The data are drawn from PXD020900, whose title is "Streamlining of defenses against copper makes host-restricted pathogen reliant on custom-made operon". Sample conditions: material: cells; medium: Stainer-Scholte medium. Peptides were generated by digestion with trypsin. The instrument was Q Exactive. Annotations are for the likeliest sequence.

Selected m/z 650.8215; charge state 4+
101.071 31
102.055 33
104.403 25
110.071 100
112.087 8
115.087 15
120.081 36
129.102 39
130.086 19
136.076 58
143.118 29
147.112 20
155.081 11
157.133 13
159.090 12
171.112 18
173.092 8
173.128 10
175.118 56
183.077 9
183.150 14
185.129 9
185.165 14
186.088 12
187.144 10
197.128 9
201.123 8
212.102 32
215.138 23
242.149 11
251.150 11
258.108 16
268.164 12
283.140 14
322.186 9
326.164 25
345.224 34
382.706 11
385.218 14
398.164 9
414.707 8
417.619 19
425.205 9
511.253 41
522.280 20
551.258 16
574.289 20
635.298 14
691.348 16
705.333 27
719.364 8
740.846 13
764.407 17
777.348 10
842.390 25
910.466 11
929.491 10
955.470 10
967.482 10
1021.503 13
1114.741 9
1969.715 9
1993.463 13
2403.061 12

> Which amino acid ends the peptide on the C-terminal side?
R, arginine.

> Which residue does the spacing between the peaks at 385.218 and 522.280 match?
Difference 137.062, in line with histidine (H) (residue mass 137.059).

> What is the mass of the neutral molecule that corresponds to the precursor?
It is 2599.257 Da, since (m/z − 1.00728) × 4 gives that value.

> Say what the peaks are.
y1 at 175.12, y3 at 345.22, y5 at 574.29, y6 at 705.33, y7 at 842.39, y8 at 955.47, y12(2+) at 635.30, y14(2+) at 740.85, b3 at 385.22, b4 at 522.28, b5(2+) at 326.16, b6 at 764.41, b6(2+) at 382.71, b8 at 1021.50, b8(2+) at 511.25, int(GAL) at 242.15, int(PNA) at 283.14, int(ALH) at 322.19, int(PNAD) at 398.16, Imm-Q at 101.07, Imm-E at 102.06, Imm-H at 110.07, Imm-R-17 at 112.09

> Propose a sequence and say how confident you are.
RDIHELQEVPNADGALHMNDIGR
Reliability: confident, 99%

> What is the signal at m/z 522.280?
Ion: b4. m/z: 522.280. Corresponds to the first 4 residues (RDIH), charge 1+.

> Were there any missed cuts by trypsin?
1, located after R1.

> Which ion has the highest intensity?
The signal at m/z 110.071 is annotated Imm-H: the immonium ion of histidine.

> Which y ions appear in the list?
y1, y3, y5, y6, y7, y8, y12 and y14.